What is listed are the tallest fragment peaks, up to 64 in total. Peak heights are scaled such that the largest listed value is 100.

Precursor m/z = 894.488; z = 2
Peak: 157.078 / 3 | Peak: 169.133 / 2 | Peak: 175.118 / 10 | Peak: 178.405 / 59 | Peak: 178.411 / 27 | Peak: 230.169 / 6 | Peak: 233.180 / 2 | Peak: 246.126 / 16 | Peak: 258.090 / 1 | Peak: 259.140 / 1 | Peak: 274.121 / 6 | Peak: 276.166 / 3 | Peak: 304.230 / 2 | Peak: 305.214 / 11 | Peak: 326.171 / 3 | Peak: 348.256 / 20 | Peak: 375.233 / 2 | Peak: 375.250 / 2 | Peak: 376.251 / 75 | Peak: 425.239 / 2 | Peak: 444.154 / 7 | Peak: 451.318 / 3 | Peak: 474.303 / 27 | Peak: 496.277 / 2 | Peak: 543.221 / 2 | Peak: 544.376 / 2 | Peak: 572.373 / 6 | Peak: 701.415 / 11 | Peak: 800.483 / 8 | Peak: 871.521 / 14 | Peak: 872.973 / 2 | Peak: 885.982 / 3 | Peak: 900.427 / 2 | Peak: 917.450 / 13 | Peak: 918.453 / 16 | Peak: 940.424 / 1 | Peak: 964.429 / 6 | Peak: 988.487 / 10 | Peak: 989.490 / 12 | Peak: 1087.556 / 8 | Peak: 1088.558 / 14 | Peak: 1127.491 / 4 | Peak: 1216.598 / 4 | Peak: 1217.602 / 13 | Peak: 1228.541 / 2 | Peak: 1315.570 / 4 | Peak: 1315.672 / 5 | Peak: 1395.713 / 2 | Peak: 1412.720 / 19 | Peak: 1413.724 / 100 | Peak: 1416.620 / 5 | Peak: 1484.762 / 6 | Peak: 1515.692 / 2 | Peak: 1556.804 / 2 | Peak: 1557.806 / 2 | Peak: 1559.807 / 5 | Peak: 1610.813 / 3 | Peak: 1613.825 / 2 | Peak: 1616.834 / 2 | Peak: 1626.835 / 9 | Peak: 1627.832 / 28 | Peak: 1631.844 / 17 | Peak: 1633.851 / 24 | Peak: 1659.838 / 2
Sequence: (tmtpro)-APVEVAPC(cam)ADVVTR
Confidence: 99%
PTMs: a TMTpro tag on the N-terminus and carbamidomethylation on C8 | Molecular formula: C71[13C]7H131N19[15N]2O24S | Calculated mass: 1786.9572 Da | Matched intensity: 56% | Backbone bonds with an ion: 10 of 13 | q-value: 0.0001 | Protein match: Centrosomal protein of 192 kDa (CEP192, Q8TEP8) | Measured neutral mass: 1786.961 Da
Assigned peaks:
Peak: 157.078 / 3 "n/a" | Peak: 169.133 / 2 "n/a" | Peak: 175.118 / 10 "y1" | Peak: 178.405 / 59 "n/a" | Peak: 178.411 / 27 "n/a" | Peak: 230.169 / 6 "n/a" | Peak: 233.180 / 2 "n/a" | Peak: 246.126 / 16 "n/a" | Peak: 258.090 / 1 "internal PC(cam)" | Peak: 259.140 / 1 "y2-NH3" | Peak: 274.121 / 6 "n/a" | Peak: 276.166 / 3 "y2" | Peak: 304.230 / 2 "n/a" | Peak: 305.214 / 11 "whole tag" | Peak: 326.171 / 3 "internal PVE" | Peak: 348.256 / 20 "a1" | Peak: 375.233 / 2 "y3" | Peak: 375.250 / 2 "n/a" | Peak: 376.251 / 75 "b1" | Peak: 425.239 / 2 "internal PVEV" | Peak: 444.154 / 7 "internal PC(cam)AD" | Peak: 451.318 / 3 "n/a" | Peak: 474.303 / 27 "y4" | Peak: 496.277 / 2 "internal PVEVA" | Peak: 543.221 / 2 "internal PC(cam)ADV" | Peak: 544.376 / 2 "a3" | Peak: 572.373 / 6 "b3" | Peak: 701.415 / 11 "b4" | Peak: 800.483 / 8 "b5" | Peak: 871.521 / 14 "b6" | Peak: 872.973 / 2 "n/a" | Peak: 885.982 / 3 "n/a" | Peak: 900.427 / 2 "y8-NH3" | Peak: 917.450 / 13 "y8" | Peak: 918.453 / 16 "n/a" | Peak: 940.424 / 1 "n/a" | Peak: 964.429 / 6 "n/a" | Peak: 988.487 / 10 "y9" | Peak: 989.490 / 12 "y9 M+1" | Peak: 1087.556 / 8 "y10" | Peak: 1088.558 / 14 "n/a" | Peak: 1127.491 / 4 "n/a" | Peak: 1216.598 / 4 "y11" | Peak: 1217.602 / 13 "n/a" | Peak: 1228.541 / 2 "n/a" | Peak: 1315.570 / 4 "n/a" | Peak: 1315.672 / 5 "y12" | Peak: 1395.713 / 2 "b11-H2O" | Peak: 1412.720 / 19 "y13" | Peak: 1413.724 / 100 "b11" | Peak: 1416.620 / 5 "n/a" | Peak: 1484.762 / 6 "n/a" | Peak: 1515.692 / 2 "n/a" | Peak: 1556.804 / 2 "n/a" | Peak: 1557.806 / 2 "n/a" | Peak: 1559.807 / 5 "n/a" | Peak: 1610.813 / 3 "n/a" | Peak: 1613.825 / 2 "n/a" | Peak: 1616.834 / 2 "n/a" | Peak: 1626.835 / 9 "n/a" | Peak: 1627.832 / 28 "n/a" | Peak: 1631.844 / 17 "n/a" | Peak: 1633.851 / 24 "n/a" | Peak: 1659.838 / 2 "n/a"

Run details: Taxonomy: Homo sapiens. The study tests whether degrading MDM2 (KTX-049, KT-253) activates p53 more potently than inhibiting it (DS-3032) in Merkel cell carcinoma. In this dataset, virus-positive MCC cell lines MKL-1 and WaGa were treated in triplicate with DMSO, KTX-049 or DS-3032 for 1 or 24 h. Their proteomes were profiled by TMT multiplexing, with each run being one fraction of a cell-line plex. Proteins were subjected to digestion with trypsin. Note that the data were acquired on Orbitrap Fusion Lumos with HCD fragmentation.